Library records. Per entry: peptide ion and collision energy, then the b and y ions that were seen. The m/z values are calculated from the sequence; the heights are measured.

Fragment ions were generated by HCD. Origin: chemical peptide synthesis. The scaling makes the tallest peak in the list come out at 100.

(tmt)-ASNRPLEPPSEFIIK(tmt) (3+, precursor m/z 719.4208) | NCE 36
301.2073 8 b1
329.6953 20 b4²⁺
376.2757 64 y1
378.2217 1 b5²⁺
388.2393 4 b2
434.7637 8 b6²⁺
489.3598 51 y2
499.2850 100 b7²⁺
502.2823 5 b3
531.8235 4 y7²⁺
547.8114 19 b8²⁺
580.3499 59 y8²⁺
596.3378 5 b9²⁺
602.4438 23 y3
639.8538 8 b10²⁺
658.3834 7 b4
704.3751 51 b11²⁺
749.5123 24 y4
755.4362 1 b5
777.9093 49 b12²⁺
827.9901 2 y12²⁺
834.4514 35 b13²⁺
868.5202 4 b6
878.5549 9 y5
885.0116 2 y13²⁺
890.9934 14 b14²⁺
928.5276 9 y14²⁺
965.5869 14 y6
997.5628 31 b7
1062.6396 20 y7
1094.6156 2 b8
1159.6924 57 y8
1278.7003 2 b10
1288.7350 2 y9
1407.7429 7 b11
1498.8718 6 y11
1554.8114 5 b12
1667.8954 4 b13
1780.9795 2 b14

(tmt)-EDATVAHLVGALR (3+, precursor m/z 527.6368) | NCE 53
175.1190 43 y1
288.2030 3 y2
359.2128 18 b1
416.2616 15 y4
474.2397 100 b2
515.3300 22 y5
545.2769 54 b3
628.4141 14 y6
646.3245 66 b4
745.3929 19 b5
765.4730 2 y7
816.4301 11 b6
836.5101 2 y8

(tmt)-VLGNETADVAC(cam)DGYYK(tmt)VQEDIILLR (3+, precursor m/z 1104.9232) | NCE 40
175.1190 63 y1
288.2030 14 y2
329.2386 100 b1
401.2871 11 y3
442.3227 39 b2
499.3441 17 b3
514.3712 8 y4
613.3871 23 b4
627.4552 69 y5
728.4584 4 y10²⁺
742.4297 36 b5
809.9901 4 y11²⁺
843.4774 15 b6
871.5247 8 y7
914.5145 14 b7
920.0325 21 y13²⁺
999.5833 19 y8
1029.5414 62 b8
1098.6517 15 y9
1128.6099 14 b9
1199.6470 10 b10
1474.7045 7 b12
1839.0577 5 y13

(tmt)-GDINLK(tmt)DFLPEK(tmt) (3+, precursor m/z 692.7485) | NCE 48
287.1917 9 b1
301.6892 2 y3²⁺
376.2757 55 y1
402.2186 100 b2
505.3183 13 y2
515.3027 21 b3
550.3474 6 b6²⁺
602.3711 77 y3
607.8609 58 b7²⁺
629.3456 47 b4
667.9078 6 y7²⁺
681.3951 8 b8²⁺
715.4551 12 y4
724.4499 2 y8²⁺
742.4297 14 b5
862.5236 5 y5
977.5505 3 y6
1214.7145 4 b7

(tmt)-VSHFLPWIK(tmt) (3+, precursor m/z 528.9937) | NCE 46
277.1684 29 b3²⁺
329.2386 33 b1
350.7026 5 b4²⁺
376.2757 63 y1
416.2707 79 b2
489.3598 63 y2
553.3296 100 b3
675.4391 28 y3
700.3979 15 b4
772.4919 18 y4
813.4821 2 b5

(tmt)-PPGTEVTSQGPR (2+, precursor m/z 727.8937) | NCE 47
175.1190 54 y1
272.1717 43 y2
327.2230 18 b1
329.1932 57 y3
457.2518 33 y4
481.2972 20 b3
544.2838 28 y5
564.7858 3 y11²⁺
582.3448 27 b4
645.3315 22 y6
711.3875 100 b5
744.3999 47 y7
810.4559 25 b6
873.4424 13 y8
911.5035 14 b7
974.4902 6 y9
998.5356 5 b8
1031.5116 18 y10
1128.5643 54 y11